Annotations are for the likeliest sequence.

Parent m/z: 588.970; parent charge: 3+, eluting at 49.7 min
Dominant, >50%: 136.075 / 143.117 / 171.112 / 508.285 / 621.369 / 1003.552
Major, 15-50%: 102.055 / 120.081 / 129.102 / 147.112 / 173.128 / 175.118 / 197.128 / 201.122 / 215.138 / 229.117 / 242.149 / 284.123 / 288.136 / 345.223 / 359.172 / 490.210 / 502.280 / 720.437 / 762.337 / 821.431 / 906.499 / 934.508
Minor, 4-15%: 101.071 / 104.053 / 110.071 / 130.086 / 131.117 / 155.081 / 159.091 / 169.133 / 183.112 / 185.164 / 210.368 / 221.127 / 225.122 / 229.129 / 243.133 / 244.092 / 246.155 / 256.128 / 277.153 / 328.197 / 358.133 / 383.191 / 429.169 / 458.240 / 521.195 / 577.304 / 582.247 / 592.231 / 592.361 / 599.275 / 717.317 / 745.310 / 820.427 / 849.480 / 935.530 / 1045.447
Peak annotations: 102.055 (immonium E) | 136.075 (immonium Y) | 143.117 (a2) | 155.081 (int PG) | 171.112 (b2) | 175.118 (y1) | 201.122 (int EV-CO) | 229.117 (int EV) | 229.129 (y2-NH3) | 242.149 (b3) | 244.092 (int EN) | 246.155 (y2) | 277.153 (int LY) | 284.123 (int PGE) | 328.197 (y3-NH3) | 345.223 (y3) | 358.133 (int GGEN) | 383.191 (int PGEV) | 502.280 (y9++) | 508.285 (y4) | 582.247 (b7-NH3) | 599.275 (b7) | 621.369 (y5) | 720.437 (y6) | 745.310 (b8-NH3) | 762.337 (b8) | 849.480 (y7) | 906.499 (y8) | 1003.552 (y9) | 1045.447 (b11)
ID: AVAGGENYPGEVLYVAR
Confidence: 0.99
Share of listed intensity explained: 68%
Cleavages seen: 12 of 16
From protein: Natterin-4-like (LOC116306141, A0A6P8IY19)
Location: 41-57
Measured neutral mass: 1763.888 Da

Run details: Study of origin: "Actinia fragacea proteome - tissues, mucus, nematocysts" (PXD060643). The sample under study is from Actinia fragacea. Conditions of this sample: extract: SDT buffer protein extract, trypsin digest. Proteolytic enzyme: trypsin. The instrument was Q Exactive HF.